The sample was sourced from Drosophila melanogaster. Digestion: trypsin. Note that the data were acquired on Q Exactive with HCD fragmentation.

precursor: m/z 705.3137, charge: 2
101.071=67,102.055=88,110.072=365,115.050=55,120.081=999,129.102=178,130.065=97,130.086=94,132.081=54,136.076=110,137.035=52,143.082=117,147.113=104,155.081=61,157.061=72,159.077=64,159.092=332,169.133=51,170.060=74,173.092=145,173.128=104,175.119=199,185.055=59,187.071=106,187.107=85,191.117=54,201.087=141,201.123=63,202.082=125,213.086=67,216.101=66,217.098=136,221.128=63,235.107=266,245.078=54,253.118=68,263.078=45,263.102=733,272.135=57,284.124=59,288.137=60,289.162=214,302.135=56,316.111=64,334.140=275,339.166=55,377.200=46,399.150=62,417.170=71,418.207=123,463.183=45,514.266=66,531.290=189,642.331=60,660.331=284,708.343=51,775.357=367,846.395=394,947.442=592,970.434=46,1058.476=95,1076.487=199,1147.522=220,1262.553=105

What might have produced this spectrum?
FDAETADELENR - near certain, 99%

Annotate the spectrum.
E immonium = 102.055; F immonium = 120.081; internal-TA-H2O = 155.081; internal-DA-CO = 159.077; internal-TA = 173.092; y1 = 175.119; internal-DA = 187.071; internal-AE = 201.087; a2 = 235.107; internal-DE = 245.078; b2 = 263.102; y2-NH3 = 272.135; internal-AET-H2O = 284.124; y2 = 289.162; internal-AET = 302.135; internal-DAE = 316.111; b3 = 334.140; y3 = 418.207; b4 = 463.183; y4-NH3 = 514.266; y4 = 531.290; y5 = 660.331; y6 = 775.357; y7 = 846.395; y8 = 947.442; y9-H2O = 1058.476; y9 = 1076.487; y10 = 1147.522; y11 = 1262.553

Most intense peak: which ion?
That peak, m/z 120.081, is F immonium: the immonium ion of phenylalanine.

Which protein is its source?
E3 ubiquitin-protein ligase Bre1 (Bre1, Q9VRP9), residues 110 to 121.

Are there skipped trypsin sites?
No site was missed.